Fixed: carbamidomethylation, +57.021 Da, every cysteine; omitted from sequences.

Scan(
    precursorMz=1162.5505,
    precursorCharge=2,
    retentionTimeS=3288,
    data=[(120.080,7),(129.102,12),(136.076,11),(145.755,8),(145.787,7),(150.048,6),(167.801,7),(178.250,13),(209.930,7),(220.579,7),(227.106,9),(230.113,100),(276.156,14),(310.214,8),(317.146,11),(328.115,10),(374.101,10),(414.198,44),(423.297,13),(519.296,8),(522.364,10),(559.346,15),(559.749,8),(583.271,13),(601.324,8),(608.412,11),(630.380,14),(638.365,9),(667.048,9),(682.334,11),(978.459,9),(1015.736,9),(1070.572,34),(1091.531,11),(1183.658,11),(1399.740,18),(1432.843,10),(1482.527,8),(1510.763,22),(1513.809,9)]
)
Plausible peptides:
1. TGQQM[Oxidation]DFTSELPDDLAAVIEK - 90%
Mods: oxidation on M5; Calculated monoisotopic mass: 2323.0890 Da; Share of listed intensity explained: 26%; Bond coverage: 6 of 20; Precursor neutral mass: 2323.086 Da; Order not shown by the fragments: T1-T8, S9-E10, P12-L15, A17-I19, E20-K21
What each peak is: 120.080 = imm(F), 129.102 = y1-H2O, 276.156 = y2, 328.115 = PDD internal, 559.346 = y5, 583.271 = PDDLAA internal, 630.380 = y6, 1070.572 = y10, 1183.658 = y11, 1399.740 = y13

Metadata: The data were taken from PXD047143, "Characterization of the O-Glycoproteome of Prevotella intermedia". The sample was prepared from Prevotella intermedia ATCC 25611 = DSM 20706. Enzyme: trypsin. For these measurements the instrument was Orbitrap Fusion Lumos.